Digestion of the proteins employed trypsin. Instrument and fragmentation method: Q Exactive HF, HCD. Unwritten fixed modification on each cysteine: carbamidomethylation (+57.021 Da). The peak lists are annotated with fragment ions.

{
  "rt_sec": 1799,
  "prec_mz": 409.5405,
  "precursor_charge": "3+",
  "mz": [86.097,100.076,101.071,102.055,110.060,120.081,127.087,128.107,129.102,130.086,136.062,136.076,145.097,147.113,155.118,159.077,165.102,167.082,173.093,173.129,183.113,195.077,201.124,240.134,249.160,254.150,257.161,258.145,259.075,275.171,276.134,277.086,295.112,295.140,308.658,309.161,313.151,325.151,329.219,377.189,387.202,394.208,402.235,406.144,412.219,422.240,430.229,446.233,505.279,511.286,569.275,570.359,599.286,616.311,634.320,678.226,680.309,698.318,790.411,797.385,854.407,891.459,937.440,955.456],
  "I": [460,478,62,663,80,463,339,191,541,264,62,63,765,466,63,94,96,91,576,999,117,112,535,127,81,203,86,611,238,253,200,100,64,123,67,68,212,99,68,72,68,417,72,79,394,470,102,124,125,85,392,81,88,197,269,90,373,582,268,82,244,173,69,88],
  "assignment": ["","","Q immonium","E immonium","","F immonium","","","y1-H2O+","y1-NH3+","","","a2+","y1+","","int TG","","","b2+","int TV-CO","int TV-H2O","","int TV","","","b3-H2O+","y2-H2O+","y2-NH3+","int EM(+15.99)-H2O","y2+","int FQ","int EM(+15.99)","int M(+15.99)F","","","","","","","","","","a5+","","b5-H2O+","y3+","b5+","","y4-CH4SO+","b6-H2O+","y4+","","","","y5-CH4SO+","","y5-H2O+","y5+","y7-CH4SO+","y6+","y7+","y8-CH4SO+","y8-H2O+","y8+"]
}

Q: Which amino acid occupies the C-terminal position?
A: That is lysine (K).

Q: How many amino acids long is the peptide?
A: Number of residues: 11.

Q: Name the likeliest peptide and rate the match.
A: ATVTGVEM(+15.99)FQK, 99%

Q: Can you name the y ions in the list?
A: y1, y2, y3, y4, y5, y6, y7 and y8.

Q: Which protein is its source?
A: Elongation factor Tu (tuf, P74227), residues 254 to 264.

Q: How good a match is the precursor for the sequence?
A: The theoretical m/z is 409.5410, which gives an error of -1.3 ppm.

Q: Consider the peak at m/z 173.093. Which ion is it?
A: The ion observed at m/z 173.093 is b2+. It represents the first 2 residues (AT), charge 1+.